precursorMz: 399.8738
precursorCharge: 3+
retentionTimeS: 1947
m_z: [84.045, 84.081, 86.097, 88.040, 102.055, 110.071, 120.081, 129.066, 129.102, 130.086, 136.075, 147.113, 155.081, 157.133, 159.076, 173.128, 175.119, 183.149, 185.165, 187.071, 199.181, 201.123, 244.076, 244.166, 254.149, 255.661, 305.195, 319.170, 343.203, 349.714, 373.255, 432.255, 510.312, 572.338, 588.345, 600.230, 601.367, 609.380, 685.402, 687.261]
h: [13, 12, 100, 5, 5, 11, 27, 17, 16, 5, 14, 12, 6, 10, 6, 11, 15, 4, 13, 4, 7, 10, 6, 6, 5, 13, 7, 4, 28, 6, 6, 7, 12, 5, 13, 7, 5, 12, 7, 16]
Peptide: EC(cam)DAIVHVVR
Chance of being right: 90%
PTMs: carbamidomethylation on C2; Formula: C50H84N16O16S; Explained intensity: 41%; Bonds covered: 4 of 9; Measured neutral mass: 1196.600 Da
Marked peaks: 86.10: immonium L/I, 175.12: y1, 255.66: y4++, 84.05: immonium E-H2O, 609.38: y5, 510.31: y4, 110.07: immonium H, 305.20: y5++, 373.26: y3, 88.04: immonium D, 102.06: a1

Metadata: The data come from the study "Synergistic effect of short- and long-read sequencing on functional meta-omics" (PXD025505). Experimental condition: organism: human gut metagenome; material: feces; clinical group: healthy; extract: protein fraction from sequential DNA/RNA/protein extraction, in-gel tryptic digest. Digestion: trypsin. Mass spectrometer: Q Exactive HF.